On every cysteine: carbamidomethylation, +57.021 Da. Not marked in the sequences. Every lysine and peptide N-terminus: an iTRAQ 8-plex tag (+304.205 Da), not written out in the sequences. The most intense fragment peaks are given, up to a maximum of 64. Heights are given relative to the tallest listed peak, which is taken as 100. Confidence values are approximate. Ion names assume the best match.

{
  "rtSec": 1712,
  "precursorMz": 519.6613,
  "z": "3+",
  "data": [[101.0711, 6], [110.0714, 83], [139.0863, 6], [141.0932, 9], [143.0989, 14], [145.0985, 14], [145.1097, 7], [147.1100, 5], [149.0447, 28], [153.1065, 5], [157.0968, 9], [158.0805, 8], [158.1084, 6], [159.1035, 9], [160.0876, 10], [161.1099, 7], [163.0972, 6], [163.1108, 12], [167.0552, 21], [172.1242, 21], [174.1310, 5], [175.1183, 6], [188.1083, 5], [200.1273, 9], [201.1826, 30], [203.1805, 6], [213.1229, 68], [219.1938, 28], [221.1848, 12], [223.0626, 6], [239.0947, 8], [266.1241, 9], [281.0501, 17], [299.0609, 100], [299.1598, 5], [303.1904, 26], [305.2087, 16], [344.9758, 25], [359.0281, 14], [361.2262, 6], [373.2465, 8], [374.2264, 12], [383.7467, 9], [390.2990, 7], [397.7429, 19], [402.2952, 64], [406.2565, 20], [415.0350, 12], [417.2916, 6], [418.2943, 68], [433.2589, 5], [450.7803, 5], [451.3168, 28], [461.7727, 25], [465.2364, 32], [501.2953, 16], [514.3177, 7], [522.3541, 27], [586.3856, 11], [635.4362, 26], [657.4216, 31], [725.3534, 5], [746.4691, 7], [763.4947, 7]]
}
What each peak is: 101.0711 -> imm(Q), 110.0714 -> imm(H), 305.2087 -> whole tag, 390.2990 -> a1, 397.7429 -> b5 2+, 418.2943 -> b1, 450.7803 -> y5 2+, 451.3168 -> y1, 461.7727 -> b6 2+, 522.3541 -> y2, 586.3856 -> b3, 635.4362 -> y3, 657.4216 -> b4, 746.4691 -> y4-NH3, 763.4947 -> y4
Putative peptide: IPAAHQLAK
Match confidence: near certain, 99%
Modifications: only the fixed ones
Molecular formula: C57[13C]14H121N19[15N]2O17
Precursor mass error: -2.5 ppm
Bond coverage: 7 of 8
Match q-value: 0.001

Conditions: The origin of the sample is Penaeus vannamei. Sample conditions: material: hepatopancreas; treatment: white spot syndrome virus infection; time: 12 h post infection. Peptides were generated by digestion with trypsin. Analysis was carried out on Q Exactive HF.